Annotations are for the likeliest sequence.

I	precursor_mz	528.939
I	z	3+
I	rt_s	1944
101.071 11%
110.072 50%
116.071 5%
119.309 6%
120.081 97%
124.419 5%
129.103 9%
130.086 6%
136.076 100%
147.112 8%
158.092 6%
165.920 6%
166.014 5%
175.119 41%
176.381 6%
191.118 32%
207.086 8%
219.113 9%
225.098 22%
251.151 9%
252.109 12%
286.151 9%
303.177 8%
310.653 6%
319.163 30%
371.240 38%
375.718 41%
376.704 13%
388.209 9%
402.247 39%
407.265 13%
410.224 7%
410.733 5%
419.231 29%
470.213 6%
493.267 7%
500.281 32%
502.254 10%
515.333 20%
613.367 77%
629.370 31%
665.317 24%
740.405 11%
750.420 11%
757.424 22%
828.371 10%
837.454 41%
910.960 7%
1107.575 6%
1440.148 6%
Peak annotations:
mz,ion
175.119,y1 +R
303.177,y2 +Q
402.247,y3 +V
515.333,y4 +I
629.370,y5 +N
757.424,y6 +Q
251.151,b2 +IH
388.209,b3 +H
502.254,b4 +N
665.317,b5 +Y
828.371,b6 +Y
158.092,y1-NH3
286.151,y2-NH3
740.405,y6-NH3
470.213,b7-NH3++
101.071,imm(Q)
110.072,imm(H)
136.076,imm(Y)
Proposed peptide: IHHNYYQNIVQR
Certainty: very high
Runners-up: n/a
Formula: C71H105N23O19
Calculated monoisotopic mass: 1583.7957 Da
Explained intensity: 41%
Backbone bonds with an ion: 10 of 11
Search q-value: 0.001
Peptide ends: one end was not made by the enzyme

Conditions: The analysed material came from Bacillus amyloliquefaciens. Experimental condition: strain: Ba168 (CGMCC 6462); material: culture supernatant proteins; medium: inorganic nitrogen medium (glucose, ammonium sulfate); time: 72 h; extract: ammonium sulfate precipitate, tryptic digest. The proteins had been digested by trypsin. Instrument: Q Exactive.